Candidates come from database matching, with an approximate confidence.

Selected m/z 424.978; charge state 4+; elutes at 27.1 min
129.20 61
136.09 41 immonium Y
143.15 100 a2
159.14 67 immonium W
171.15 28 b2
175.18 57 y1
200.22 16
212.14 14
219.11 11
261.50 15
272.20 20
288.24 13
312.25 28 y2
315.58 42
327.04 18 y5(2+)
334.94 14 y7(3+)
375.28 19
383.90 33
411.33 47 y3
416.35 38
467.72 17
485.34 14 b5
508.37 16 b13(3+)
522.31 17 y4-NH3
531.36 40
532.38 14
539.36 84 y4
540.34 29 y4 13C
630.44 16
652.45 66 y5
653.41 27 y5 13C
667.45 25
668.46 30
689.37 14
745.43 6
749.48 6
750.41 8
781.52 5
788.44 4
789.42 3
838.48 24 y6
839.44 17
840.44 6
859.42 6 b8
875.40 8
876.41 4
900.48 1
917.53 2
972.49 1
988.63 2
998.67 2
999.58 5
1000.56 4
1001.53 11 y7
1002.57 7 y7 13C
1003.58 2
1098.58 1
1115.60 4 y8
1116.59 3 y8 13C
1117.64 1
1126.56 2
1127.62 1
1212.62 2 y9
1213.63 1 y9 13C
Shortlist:
  AVAKDPNYWIQVHR, probability 99%
PTMs: none | Molecular formula: C78H117N23O20 | Explained intensity: 57% | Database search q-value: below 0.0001 | Protein match: Partitioning defective 3 homolog (Pard3, Q99NH2) | Species: Mus musculus | Observed mass: 1695.883 Da

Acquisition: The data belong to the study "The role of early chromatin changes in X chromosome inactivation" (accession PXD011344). The biological material was derived from Mus musculus. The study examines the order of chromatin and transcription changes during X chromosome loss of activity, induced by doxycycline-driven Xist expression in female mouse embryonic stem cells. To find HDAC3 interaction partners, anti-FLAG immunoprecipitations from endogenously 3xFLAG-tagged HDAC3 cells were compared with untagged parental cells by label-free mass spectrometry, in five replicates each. Sample conditions: strain: TX1072 female embryonic stem cell line or derived clone; material: embryonic stem cell nuclear extract; extract: anti-FLAG immunoprecipitation, on-bead digest. Cleavage enzyme: trypsin. Tandem mass spectra were obtained on Orbitrap Fusion by means of HCD fragmentation. Expect fragment mass errors of up to 0.5 m/z.